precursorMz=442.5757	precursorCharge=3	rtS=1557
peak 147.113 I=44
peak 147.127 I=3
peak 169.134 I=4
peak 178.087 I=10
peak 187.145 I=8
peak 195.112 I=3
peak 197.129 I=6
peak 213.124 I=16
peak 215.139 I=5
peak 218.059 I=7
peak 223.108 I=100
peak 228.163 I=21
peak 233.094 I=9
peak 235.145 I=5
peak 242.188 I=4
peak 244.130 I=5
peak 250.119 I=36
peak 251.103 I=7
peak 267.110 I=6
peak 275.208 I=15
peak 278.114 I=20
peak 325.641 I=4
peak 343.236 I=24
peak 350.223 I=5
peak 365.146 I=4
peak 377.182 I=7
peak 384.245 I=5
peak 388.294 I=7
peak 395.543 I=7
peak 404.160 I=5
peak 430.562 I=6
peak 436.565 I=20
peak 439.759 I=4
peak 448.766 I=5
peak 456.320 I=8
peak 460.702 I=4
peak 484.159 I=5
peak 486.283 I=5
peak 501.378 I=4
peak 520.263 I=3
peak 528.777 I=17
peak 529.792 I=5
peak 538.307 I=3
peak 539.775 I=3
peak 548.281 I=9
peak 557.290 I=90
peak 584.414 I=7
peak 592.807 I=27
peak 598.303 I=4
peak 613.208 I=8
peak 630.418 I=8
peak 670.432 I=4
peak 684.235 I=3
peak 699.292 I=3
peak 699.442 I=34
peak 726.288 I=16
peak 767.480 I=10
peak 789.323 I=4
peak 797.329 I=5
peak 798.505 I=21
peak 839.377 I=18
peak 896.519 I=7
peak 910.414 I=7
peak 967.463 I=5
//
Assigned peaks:
147.113	y(1)
223.108	a(2)
233.094	b(2)-H2O
251.103	b(2)
343.236	y(3)
350.223	y(6)^2
365.146	b(3)
377.182	internal-NYV
436.565	precursor-H2O^3
456.320	y(4)
529.792	y(9)-NH3^2
538.307	y(9)^2
584.414	y(5)
699.442	y(6)
798.505	y(7)
Ranked matches:
1) SYNYVN[Deamidated]KLPVK 99%
Modified residues: deamidation on N6
Chemical formula: C62H96N14O18
Calculated mass: 1324.7027 Da
Error: +1.9 ppm
Bond coverage: 8 of 10
Protein's organism: Equus caballus
Measured neutral mass: 1324.705 Da
Stretches of unproven order: S1-Y2, P9-V10

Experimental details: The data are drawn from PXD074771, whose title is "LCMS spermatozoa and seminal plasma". Derived from Equus caballus. Sample details: material: seminal plasma. Digest: trypsin. The mass spectrometer used was Q Exactive HF, with HCD as the fragmentation method.